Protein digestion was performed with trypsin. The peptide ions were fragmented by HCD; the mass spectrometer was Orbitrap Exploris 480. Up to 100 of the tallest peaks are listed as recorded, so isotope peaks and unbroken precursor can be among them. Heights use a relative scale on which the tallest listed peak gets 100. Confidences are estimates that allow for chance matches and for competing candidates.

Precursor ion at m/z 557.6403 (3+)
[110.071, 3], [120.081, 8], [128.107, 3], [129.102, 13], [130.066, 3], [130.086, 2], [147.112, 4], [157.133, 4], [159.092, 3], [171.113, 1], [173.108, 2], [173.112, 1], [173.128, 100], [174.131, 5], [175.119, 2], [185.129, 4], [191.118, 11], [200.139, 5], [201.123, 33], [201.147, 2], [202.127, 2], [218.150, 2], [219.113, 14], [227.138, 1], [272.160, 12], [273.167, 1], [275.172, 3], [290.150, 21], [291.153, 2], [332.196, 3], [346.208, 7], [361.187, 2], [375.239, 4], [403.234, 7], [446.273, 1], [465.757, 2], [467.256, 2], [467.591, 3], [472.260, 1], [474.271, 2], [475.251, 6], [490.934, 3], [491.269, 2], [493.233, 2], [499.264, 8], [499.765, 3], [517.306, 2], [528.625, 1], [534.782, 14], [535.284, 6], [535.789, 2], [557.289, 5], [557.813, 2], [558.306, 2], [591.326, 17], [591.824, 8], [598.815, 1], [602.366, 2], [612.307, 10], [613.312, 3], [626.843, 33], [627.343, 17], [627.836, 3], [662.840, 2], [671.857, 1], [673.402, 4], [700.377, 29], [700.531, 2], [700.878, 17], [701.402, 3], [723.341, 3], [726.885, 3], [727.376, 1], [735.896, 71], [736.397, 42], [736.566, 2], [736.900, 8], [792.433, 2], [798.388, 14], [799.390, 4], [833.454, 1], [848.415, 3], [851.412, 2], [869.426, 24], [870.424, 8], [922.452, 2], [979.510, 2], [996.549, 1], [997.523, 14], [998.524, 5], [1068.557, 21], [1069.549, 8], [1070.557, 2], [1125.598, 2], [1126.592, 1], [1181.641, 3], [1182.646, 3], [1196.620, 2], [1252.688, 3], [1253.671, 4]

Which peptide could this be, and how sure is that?
- SIAFAIAKAWHEAGAK (prob. 0.99)

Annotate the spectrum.
- 147.11: y1
- 218.15: y2
- 275.17: y3
- 346.21: y4
- 475.25: y5
- 612.31: y6
- 798.39: y7
- 869.43: y8
- 997.52: y9
- 499.26: y9++
- 1068.56: y10
- 534.78: y10++
- 1181.64: y11
- 591.33: y11++
- 1252.69: y12
- 626.84: y12++
- 700.38: y13++
- 467.26: y13+++
- 735.90: y14++
- 490.93: y14+++
- 792.43: y15++
- 528.63: y15+++
- 201.12: b2
- 272.16: b3
- 727.38: b14++
- 129.10: y1-H2O
- 130.09: y1-NH3
- 200.14: y2-H2O
- 851.41: y8-H2O
- 979.51: y9-H2O
- 726.89: y14-H2O++
- 472.26: b5-H2O
- 173.13: a2
- 157.13: internal IA-CO
- 185.13: internal IA
- 191.12: internal AF-CO
- 219.11: internal AF
- 290.15: internal AFA
- 332.20: internal IAF
- 403.23: internal IAFA
- 110.07: immonium H
- 120.08: immonium F
- 159.09: immonium W
- 174.13: a2 iso1
- 202.13: b2 iso1
- 291.15: internal AFA iso1
- 491.27: y14+++ iso1
- 499.77: y9++ iso1
- 535.28: y10++ iso1
- 535.79: y10++ iso2
- 591.82: y11++ iso1
- 613.31: y6 iso1
- 627.34: y12++ iso1
- 700.88: y13++ iso1
- 736.40: y14++ iso1
- 736.90: y14++ iso2
- 799.39: y7 iso1
- 870.42: y8 iso1
- 998.52: y9 iso1
- 1182.65: y11 iso1